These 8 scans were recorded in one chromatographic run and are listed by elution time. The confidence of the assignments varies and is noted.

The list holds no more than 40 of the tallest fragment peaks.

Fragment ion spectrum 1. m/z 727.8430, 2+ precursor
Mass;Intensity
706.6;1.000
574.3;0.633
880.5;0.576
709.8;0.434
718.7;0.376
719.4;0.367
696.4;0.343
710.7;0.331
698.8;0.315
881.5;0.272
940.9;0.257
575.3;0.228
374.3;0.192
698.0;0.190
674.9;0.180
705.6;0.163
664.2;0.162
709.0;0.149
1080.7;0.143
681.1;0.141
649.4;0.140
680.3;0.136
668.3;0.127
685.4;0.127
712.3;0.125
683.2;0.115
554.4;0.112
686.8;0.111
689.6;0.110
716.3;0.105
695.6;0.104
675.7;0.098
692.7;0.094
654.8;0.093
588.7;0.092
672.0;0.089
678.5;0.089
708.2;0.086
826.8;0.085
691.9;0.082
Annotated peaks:
374.3	y3+ +AQR
574.3	y5+ +AE
689.6	y6+ +D
649.4	y13++
554.4	b6+
668.3	b7+ +N
880.5	b9+ +PD
1080.7	b11+ +AE
718.7	precursor-H2O++
575.3	y5+ 13C
881.5	b9+ 13C
Proposed sequence: RGPGGENPDAEAQR at M+1 [more likely than not]
Neutral mass: 1453.671 Da (M+1 peak)

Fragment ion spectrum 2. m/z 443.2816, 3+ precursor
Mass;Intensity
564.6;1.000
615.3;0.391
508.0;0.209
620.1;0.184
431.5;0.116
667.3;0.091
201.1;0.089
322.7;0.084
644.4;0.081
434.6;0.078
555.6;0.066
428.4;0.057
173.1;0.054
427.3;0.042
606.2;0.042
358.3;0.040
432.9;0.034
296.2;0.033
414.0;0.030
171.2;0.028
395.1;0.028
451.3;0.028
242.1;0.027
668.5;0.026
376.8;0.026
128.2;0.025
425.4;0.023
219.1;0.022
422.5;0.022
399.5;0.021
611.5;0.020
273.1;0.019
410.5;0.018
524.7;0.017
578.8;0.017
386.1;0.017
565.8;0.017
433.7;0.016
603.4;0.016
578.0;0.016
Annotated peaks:
451.3	y7++
508.0	y8++ +L
564.6	y9++ +L
615.3	y10++ +T
201.1	b2+ +VT
427.3	b4+ +LL
296.2	b3-H2O+
173.1	a2+
Proposed sequence: VTLLIKDVNK(+57.02)K [about even] / VTLLIK(+57.02)DVNKK [less likely]
These differ only in where the modification sits.
Neutral mass: 1326.823 Da

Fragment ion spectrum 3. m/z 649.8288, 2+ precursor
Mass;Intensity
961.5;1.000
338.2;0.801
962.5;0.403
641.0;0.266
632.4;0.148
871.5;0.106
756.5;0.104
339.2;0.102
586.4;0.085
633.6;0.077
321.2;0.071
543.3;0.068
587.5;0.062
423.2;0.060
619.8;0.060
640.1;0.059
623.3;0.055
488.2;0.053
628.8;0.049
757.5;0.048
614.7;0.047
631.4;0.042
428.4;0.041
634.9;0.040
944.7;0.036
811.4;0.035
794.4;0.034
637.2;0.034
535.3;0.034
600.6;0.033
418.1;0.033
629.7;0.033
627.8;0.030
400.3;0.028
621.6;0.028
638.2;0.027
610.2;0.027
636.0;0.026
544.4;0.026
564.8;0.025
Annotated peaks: no assignments
Proposed sequence: not identified
Neutral mass: 1297.643 Da

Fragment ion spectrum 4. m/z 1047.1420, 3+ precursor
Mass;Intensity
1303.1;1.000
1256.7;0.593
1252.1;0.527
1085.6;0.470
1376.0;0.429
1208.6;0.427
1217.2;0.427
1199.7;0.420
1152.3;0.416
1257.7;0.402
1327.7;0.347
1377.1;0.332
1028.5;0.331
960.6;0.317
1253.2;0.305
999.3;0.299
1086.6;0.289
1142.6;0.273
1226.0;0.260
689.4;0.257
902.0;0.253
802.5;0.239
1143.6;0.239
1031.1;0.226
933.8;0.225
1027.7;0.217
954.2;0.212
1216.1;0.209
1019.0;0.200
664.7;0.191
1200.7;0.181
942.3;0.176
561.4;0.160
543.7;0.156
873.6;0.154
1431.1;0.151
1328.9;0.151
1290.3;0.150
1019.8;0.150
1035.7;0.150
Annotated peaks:
561.4	y5+
689.4	y6+ +Q
802.5	y7+ +L
873.6	y8+ +A
1085.6	y10+ +PD
1142.6	y11+ +G
1199.7	y12+ +G
1256.7	y13+ +G
1327.7	y14+ +A
664.7	y14++
1252.1	y25++
1303.1	y26++ +T
1376.0	y27++ +F
960.6	y28+++ +Q
942.3	b17++
999.3	b19++ +GG
1226.0	b24++
1290.3	b25++ +Q
1019.0	b20-H2O++
1086.6	y10+ 13C
1143.6	y11+ 13C
1200.7	y12+ 13C
1257.7	y13+ 13C
Proposed sequence: MEQFTAQN(+0.98)EEEKTGGMAGGGPDALQTDGLR [less likely] / MEQFTAQ(+0.98)NEEEKTGGMAGGGPDALQTDGLR [less likely] / MEQFTAQNEEEKTGGMAGGGPDALQTDGLR at M+1 [less likely]
Neutral mass: 3138.404 Da

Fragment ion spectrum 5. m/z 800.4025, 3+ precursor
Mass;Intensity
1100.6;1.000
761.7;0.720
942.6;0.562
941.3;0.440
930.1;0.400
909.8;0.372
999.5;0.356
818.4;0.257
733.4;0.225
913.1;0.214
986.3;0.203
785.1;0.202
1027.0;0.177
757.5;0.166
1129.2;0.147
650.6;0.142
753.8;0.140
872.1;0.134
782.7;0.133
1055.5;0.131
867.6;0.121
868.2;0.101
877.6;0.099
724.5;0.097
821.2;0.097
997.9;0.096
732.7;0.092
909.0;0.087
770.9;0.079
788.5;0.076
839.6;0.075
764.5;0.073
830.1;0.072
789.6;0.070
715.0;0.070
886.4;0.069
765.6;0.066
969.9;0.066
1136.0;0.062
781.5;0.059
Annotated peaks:
761.7	y14++
818.4	y15++ +L
868.2	y16++ +V
941.3	y17++ +F
997.9	y18++ +I
1055.5	y19++ +D
1129.2	y20++ +F
764.5	b7+
877.6	b8+ +L
781.5	b15-H2O++
733.4	y6+ or y13++
Proposed sequence: AAFDIFVLGAEDGC(+57.02)ISTK(+58.01)ELGK [less likely]
Neutral mass: 2398.186 Da

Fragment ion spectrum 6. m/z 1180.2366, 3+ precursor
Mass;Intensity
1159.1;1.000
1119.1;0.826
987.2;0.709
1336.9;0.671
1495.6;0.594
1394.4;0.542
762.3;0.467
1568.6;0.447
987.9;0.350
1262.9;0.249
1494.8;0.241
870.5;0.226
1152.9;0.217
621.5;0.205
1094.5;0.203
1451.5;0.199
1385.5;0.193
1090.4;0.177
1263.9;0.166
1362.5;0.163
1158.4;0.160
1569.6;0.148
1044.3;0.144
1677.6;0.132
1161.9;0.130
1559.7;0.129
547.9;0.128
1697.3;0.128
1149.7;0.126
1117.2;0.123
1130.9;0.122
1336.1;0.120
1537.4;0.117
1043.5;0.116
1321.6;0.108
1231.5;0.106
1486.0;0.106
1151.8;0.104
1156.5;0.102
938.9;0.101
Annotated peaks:
1094.5	y11+
547.9	y11++
621.5	y12++ +F
762.3	y15++ +PLA
938.9	y18++ +HSE
987.2	y19++ +P
1117.2	y21++ +M(+15.99)L
1262.9	y24++ +GSF
1336.1	y25++ +F
1451.5	y27++ +DD
1494.8	y28++ +S
1568.6	y29++ +F
1677.6	y31++ +SM
1156.5	y32+++ +L
1158.4	b11+
1043.5	y20++ or a10+
Proposed sequence: ALSMFSDDFGSFM(+15.99)LPHSEPLAFPARPGGQGNIK at M+1 [more likely than not]
Neutral mass: 3537.688 Da (M+1 peak)

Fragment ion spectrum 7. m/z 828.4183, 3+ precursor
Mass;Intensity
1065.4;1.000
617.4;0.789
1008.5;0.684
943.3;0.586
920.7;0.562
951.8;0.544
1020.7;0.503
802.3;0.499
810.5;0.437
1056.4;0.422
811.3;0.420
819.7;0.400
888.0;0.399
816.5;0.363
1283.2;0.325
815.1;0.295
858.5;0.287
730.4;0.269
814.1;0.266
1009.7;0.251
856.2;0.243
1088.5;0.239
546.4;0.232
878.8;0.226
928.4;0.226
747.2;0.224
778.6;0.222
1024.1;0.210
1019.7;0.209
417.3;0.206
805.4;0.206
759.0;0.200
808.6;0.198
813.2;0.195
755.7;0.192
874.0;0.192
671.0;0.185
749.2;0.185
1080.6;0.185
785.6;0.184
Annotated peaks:
417.3	y4+
546.4	y5+ +E
617.4	y6+ +A
730.4	y7+ +I
858.5	y8+ +Q
1088.5	y10+ +TE
759.0	y14++
951.8	y17++ +QQE
1008.5	y18++ +L
1056.4	y19++ +N(-17.03)
785.6	y21+++ +NK
1080.6	b9+
749.2	b13++
Proposed sequence: ENKN(-17.03)LQQEISDLTEQIAEGGKR [less likely] / ENKNLQQ(-17.03)EISDLTEQIAEGGKR [less likely] / EN(-17.03)KNLQQEISDLTEQIAEGGKR [less likely] / ENKNLQ(-17.03)QEISDLTEQIAEGGKR [less likely]
These differ only in where the modification sits.
Neutral mass: 2482.233 Da

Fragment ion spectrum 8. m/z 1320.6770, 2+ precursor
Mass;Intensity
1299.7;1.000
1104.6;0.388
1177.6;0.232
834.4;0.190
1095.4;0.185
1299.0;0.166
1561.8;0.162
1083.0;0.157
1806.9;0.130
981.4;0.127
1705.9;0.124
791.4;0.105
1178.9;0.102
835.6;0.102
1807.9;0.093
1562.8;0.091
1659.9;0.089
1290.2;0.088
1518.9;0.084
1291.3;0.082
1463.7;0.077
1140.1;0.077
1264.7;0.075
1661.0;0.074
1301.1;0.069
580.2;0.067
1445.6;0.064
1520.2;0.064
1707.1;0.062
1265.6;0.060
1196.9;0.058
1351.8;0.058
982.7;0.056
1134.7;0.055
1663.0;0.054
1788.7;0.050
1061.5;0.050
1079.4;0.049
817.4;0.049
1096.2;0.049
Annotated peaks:
580.2	y6+
834.4	y8+ +PR(+0.98)
981.4	y9+ +F
1177.6	y11+ +PV
1264.7	y12+ +S
1351.8	y13+ +S
1561.8	y15+ +PL
1705.9	y17+ +GS
1104.6	y22++
1140.1	y23++ +A
1079.4	b12+
1463.7	b16+
1659.9	b18+ +PV
1806.9	b19+ +F
817.4	y8-NH3+
1061.5	b12-H2O+
1445.6	b16-H2O+
1265.6	y12+ 13C
1562.8	y15+ 13C
1661.0	b18+ 13C
1707.1	y17+ 13C
1807.9	b19+ 13C
Proposed sequence: TFGGAPGFSLGSPLSSPVFPR(+0.98)AGFGTK [about even]
Neutral mass: 2639.339 Da

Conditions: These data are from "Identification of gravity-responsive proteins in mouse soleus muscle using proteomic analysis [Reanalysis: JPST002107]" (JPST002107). Sample species: Mus musculus. Soleus muscle proteins, apparently split into soluble and insoluble fractions, tryptic digestion, LC-MS/MS data-dependent acquisition on LTQ Orbitrap Elite; Mascot search against UniProt, 1% FDR; label-free quantification in Progenesis. The proteins underwent trypsin digestion. Instrument: LTQ Orbitrap Elite; fragmentation: CID. MS2 resolution: low (0.5 m/z tolerance).